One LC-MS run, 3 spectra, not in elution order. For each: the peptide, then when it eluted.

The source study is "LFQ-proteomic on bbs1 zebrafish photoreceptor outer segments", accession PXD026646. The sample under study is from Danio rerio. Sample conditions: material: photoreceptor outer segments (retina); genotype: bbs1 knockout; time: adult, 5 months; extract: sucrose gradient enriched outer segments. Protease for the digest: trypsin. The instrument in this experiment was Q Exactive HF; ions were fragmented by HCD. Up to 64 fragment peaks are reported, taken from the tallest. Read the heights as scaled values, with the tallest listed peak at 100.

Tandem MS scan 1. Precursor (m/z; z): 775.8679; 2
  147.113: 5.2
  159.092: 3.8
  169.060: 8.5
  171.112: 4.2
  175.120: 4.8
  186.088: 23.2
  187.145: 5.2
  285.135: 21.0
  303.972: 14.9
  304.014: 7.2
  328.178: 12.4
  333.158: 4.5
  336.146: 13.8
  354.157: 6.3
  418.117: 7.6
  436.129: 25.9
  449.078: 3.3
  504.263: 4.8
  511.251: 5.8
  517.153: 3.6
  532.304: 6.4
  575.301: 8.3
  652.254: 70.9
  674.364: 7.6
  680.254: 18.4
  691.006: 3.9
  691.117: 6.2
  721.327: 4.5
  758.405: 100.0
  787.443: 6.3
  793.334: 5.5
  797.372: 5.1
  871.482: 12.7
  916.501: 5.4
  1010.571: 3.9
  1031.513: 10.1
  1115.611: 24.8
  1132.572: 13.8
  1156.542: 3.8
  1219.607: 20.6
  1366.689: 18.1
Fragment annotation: 147.113: y1+ +K, 532.304: y5+, 758.405: y7+ +PE, 871.482: y8+ +L, 1115.611: y10+ +PF, 285.135: b2+ +HF, 436.129: b3+ +C[Trioxidation], 680.254: b5+ +PF, 793.334: b6+ +L, 418.117: b3-H2O+, 652.254: a5+, 171.112: int. GI, 511.251: int. PENGI
Best hit: HFC[Trioxidation]PFLPENGITK
Certainty: good
Elution time: 75.0 minutes

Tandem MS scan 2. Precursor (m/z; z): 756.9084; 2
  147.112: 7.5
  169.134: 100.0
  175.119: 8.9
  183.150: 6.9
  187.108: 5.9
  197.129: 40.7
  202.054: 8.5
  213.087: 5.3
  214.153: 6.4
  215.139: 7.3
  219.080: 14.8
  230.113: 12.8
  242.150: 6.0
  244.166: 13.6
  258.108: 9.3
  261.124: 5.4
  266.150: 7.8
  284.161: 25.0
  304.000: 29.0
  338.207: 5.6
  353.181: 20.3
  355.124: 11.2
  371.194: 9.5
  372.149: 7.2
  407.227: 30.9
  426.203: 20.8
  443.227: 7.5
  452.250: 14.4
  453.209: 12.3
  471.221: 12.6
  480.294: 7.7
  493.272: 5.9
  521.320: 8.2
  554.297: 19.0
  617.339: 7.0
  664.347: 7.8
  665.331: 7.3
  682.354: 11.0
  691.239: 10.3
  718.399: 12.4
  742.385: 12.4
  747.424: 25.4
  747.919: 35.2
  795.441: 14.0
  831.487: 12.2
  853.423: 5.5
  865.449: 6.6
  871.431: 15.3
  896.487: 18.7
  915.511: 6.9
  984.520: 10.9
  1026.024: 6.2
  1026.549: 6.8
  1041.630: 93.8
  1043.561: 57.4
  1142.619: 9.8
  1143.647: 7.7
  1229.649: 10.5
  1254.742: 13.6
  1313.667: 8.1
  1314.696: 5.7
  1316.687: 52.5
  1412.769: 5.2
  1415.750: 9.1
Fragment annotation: 147.112: y1+ +K, 407.227: y3+ +PY, 554.297: y4+ +F, 682.354: y5+ +Q, 795.441: y6+ +L, 896.487: y7+ +T, 1043.561: y8+ +F, 1142.619: y9+ +V, 1229.649: y10+ +S, 1316.687: y11+ +S, 1415.750: y12+ +V, 197.129: b2+ +PV, 284.161: b3+ +S, 371.194: b4+ +S, 617.339: b6+ +VF, 665.331: y5-NH3+, 266.150: b3-H2O+, 353.181: b4-H2O+, 452.250: b5-H2O+, 169.134: a2+, 187.108: int. VS, 214.153: int. LQ-CO, 215.139: int. TL, 242.150: int. LQ, 261.124: int. PY
Best hit: PVSSVFTLQFPYK
Certainty: firm
Elution time: 96.4 minutes

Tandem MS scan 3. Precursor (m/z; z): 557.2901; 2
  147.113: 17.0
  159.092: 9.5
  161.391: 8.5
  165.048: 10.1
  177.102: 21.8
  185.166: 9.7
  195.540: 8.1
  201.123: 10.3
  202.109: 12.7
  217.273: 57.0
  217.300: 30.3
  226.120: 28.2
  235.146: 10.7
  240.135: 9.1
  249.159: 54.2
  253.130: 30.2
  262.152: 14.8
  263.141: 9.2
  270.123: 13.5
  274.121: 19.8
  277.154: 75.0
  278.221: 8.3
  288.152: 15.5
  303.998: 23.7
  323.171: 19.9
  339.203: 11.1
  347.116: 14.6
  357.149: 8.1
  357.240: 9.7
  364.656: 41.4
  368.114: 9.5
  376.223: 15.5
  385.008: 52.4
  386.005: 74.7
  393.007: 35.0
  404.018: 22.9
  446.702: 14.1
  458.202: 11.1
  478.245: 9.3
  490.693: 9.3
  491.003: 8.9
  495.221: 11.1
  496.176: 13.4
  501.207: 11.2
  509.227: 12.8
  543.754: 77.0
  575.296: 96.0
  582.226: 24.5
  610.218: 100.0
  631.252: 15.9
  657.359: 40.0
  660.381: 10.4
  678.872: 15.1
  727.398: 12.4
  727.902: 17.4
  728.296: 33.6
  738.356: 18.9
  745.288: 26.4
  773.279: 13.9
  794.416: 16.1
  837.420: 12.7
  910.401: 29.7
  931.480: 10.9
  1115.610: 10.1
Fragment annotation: 253.130: y2+ +PH, 478.245: y4+ +PQ, 575.296: y5+ +P, 288.152: y5++, 738.356: y6+ +Y, 837.420: y7+ +V, 277.154: b2+ +LY, 376.223: b3+ +V, 249.159: a2+, 323.171: int. PPQ
Best hit: LYVYPPQPH
Certainty: firm
Elution time: 50.2 minutes